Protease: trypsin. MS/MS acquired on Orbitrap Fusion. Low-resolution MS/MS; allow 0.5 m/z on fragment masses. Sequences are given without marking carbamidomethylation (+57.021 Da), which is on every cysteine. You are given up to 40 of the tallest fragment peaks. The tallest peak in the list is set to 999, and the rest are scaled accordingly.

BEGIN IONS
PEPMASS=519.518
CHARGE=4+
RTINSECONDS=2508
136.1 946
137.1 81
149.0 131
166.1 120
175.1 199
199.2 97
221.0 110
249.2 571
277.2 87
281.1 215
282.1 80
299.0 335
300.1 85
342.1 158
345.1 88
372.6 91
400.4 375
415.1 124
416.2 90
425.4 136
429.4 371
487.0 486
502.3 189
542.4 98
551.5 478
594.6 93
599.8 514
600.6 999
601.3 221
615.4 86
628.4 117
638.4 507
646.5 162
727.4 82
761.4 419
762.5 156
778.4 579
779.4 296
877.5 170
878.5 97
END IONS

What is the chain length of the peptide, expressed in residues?
It has 17 residues.

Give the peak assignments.
y1 175.1, y2(2+) 166.1, y7(2+) 429.4, y8(2+) 487.0, y9(2+) 551.5, y10(2+) 599.8, y10(3+) 400.4, y16(3+) 638.4, b2 277.2, b6 778.4, b7 877.5, y6-NH3 727.4, y9-H2O(2+) 542.4, b6-NH3 761.4, a2 249.2, y5-NH3 or b16-H2O(3+) 628.4, imm Y 136.1, b6-NH3 13C 762.5, b6 13C 779.4, b7 13C 878.5

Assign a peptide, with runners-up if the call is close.
YLTREDVPEDIVANERR (prob. 99%)

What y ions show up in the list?
y1, y2, y7, y8, y9, y10 and y16.

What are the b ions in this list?
b2, b6 and b7.